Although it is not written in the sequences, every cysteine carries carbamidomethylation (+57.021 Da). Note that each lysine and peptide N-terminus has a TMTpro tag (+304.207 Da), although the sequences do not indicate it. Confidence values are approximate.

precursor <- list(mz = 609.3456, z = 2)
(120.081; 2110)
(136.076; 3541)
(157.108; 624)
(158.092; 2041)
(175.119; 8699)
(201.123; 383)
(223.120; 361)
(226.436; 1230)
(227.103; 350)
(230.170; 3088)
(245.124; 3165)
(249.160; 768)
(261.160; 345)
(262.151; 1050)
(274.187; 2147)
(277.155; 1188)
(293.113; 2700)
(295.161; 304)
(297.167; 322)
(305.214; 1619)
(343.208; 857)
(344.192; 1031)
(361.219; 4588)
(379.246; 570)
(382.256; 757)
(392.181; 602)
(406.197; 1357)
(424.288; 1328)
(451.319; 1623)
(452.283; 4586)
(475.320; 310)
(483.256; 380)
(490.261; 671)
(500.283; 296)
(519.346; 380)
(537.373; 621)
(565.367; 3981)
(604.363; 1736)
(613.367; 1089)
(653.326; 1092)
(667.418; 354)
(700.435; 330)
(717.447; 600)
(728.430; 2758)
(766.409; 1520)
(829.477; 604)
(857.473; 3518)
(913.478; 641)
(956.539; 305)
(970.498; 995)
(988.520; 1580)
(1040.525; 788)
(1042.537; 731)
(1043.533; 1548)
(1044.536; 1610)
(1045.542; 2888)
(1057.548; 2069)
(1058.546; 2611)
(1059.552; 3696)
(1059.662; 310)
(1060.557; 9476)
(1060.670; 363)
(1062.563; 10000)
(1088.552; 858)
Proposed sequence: FIYEVSR, 99%
Modifications: only the fixed ones
Theoretical neutral mass: 1216.6777 Da
Mass error: -0.8 ppm
Explained intensity: 50%
Bond coverage: 6 of 6
Species: Mus musculus
Stretches of unproven order: none
Peaks accounted for: {"120.08": "imm(F)", "136.08": "imm(Y)", "157.11": "y1-H2O", "158.09": "y1-NH3", "175.12": "y1", "245.12": "y2-NH3", "249.16": "internal IY-CO", "262.15": "y2", "277.16": "internal IY", "293.11": "internal YE", "305.21": "whole tag", "343.21": "y3-H2O", "344.19": "y3-NH3", "361.22": "y3", "392.18": "internal YEV", "406.20": "internal IYE", "424.29": "a1", "452.28": "b1", "490.26": "y4", "537.37": "a2", "565.37": "b2", "653.33": "y5", "700.44": "a3", "728.43": "b3", "766.41": "y6", "829.48": "a4", "857.47": "b4", "956.54": "b5"}
Looks chimeric with: GIEIPEVR, 2+, precursor 608.86. Ions: y2 274.19, b2 475.32, y4 500.28, b3 604.36, y5 613.37, b4 717.45

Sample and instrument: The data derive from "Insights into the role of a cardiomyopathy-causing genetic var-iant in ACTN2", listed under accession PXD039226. The biological source of the sample is Mus musculus. Experimental condition: strain: C57BL/6J; material: embryonic heart ventricle; time: embryonic day 15.5; multiplexed genotypes: wild type and homozygous Actn2 p.Met228Thr (6 each). Proteins were proteolysed with trypsin. Mass spectrometer used: Q Exactive HF.